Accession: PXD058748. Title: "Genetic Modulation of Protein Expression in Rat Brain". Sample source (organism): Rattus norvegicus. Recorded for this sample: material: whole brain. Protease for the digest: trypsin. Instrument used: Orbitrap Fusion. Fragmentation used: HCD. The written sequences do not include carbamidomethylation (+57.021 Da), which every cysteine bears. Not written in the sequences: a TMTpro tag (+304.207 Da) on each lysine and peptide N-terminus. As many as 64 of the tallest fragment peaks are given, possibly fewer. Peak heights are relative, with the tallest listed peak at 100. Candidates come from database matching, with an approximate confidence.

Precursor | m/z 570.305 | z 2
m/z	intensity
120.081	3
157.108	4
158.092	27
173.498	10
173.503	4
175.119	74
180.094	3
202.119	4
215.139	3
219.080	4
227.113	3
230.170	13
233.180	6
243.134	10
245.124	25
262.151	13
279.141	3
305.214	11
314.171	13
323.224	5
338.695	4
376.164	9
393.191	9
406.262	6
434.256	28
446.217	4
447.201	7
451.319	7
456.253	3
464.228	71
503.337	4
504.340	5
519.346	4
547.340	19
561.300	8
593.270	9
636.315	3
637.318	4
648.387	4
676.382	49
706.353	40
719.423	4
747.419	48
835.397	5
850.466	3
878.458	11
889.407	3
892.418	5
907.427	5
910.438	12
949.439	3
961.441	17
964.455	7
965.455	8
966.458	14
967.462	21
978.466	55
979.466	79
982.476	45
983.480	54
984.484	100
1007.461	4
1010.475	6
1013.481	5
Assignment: ELEAMSR (0.99)
Formula: C41[13C]7H83N11[15N]2O16S
Calculated monoisotopic mass: 1138.5977 Da
Observed mass: 1138.595 Da
Annotated peaks: 175.119 y(1), 464.228 y(4), 676.382 b(3), 747.419 b(4), 706.353 y(6), 434.256 b(1), 158.092 y(1)-NH3, 245.124 y(2)-NH3, 547.340 b(2), 262.151 y(2), 314.171 LEA internal, 878.458 b(5), 305.214 intact tag, 243.134 LE internal, 393.191 y(3), 593.270 y(5), 376.164 y(3)-NH3, 561.300 precursor-H2O^2+, 447.201 y(4)-NH3, 406.262 a(1), 648.387 a(3), 519.346 a(2), 219.080 MS internal, 719.423 a(4), 157.108 y(1)-H2O, 446.217 y(4)-H2O, 850.466 a(5), 215.139 LE-CO internal